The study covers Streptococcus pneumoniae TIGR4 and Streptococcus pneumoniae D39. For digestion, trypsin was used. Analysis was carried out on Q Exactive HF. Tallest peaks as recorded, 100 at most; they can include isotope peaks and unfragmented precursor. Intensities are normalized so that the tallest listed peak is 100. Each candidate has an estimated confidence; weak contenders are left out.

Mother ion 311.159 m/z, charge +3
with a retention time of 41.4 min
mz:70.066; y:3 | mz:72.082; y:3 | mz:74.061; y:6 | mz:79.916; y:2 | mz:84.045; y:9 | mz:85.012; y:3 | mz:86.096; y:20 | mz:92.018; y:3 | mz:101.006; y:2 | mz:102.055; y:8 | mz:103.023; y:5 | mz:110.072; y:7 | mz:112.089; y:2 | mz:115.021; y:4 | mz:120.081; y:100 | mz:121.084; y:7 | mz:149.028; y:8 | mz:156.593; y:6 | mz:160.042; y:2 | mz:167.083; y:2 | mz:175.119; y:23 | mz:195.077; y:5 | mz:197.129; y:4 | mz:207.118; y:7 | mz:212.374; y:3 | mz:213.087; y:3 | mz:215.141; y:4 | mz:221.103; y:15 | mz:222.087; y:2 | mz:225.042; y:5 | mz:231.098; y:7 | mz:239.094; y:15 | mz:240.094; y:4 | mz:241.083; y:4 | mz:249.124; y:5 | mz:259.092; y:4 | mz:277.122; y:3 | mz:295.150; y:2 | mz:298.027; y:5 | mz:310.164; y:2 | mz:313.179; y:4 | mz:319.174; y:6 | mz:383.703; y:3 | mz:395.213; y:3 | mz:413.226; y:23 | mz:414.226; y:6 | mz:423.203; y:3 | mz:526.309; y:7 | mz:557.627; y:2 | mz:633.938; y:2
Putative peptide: FEELTHR
Posterior probability: 99%
Molecular formula: C41H62N12O13; Share of listed intensity explained: 72%; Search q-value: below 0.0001; Order not shown by the fragments: F1-E2
Fragment ions: immonium T (74.061); immonium E-H2O (84.045); immonium L/I (86.096); immonium E (102.055); immonium H (110.072); immonium R-NH3 (112.089); immonium F (120.081); immonium F iso1 (121.084); y2 2+ (156.593); y1 (175.119); int(LT-H2O) (197.129); y3 2+ (207.118); int(LT) (215.141); int(EE-CO) (231.098); int(EE-H2O) (241.083); a2 (249.124); int(EE) (259.092); b2 (277.122); y2-NH3 (295.150); y5-H2O 2+ (319.174); y6-H2O 2+ (383.703); y3-H2O (395.213); y3 (413.226); y3 iso1 (414.226); y4 (526.309)